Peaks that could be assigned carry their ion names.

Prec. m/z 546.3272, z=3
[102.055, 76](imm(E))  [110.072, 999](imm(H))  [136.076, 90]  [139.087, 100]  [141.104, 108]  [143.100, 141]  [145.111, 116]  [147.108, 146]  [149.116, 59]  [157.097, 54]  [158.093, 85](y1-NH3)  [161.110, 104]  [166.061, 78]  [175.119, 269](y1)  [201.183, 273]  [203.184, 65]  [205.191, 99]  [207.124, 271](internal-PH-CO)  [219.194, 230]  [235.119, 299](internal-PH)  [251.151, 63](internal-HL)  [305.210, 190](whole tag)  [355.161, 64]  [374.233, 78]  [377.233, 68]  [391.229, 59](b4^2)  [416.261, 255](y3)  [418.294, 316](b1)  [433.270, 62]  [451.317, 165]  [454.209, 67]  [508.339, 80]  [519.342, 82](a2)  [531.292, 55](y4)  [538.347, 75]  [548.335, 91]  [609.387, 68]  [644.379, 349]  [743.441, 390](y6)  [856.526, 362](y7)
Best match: (itraq8)-LEPHLVLDQLR (0.99)
Molecular formula: C67[13C]7H125N20[15N]O20 | Theoretical neutral mass: 1635.9615 Da | Intensity explained: 57% | Backbone bonds with an ion: 6 of 10 | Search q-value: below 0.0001 | Precursor neutral mass: 1635.960 Da | Residues whose order the peaks leave open: E2-H4, V6-L7, Q9-L10

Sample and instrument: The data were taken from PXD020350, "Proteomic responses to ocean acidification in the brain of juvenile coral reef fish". Sample source (organism): Acanthochromis polyacanthus. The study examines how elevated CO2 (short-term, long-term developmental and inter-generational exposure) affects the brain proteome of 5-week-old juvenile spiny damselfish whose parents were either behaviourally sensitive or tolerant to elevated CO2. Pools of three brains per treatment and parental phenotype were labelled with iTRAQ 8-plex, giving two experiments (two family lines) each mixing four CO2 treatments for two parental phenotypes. The sample: material: whole brain; time: juvenile, 5 weeks old; extract: protein, tryptic peptides, SCX fractionated; mixed channels: control and elevated CO2 (short-term, long-term, inter-generational) for sensitive and tolerant parental phenotypes. Digested with trypsin. MS/MS acquired on Q Exactive HF.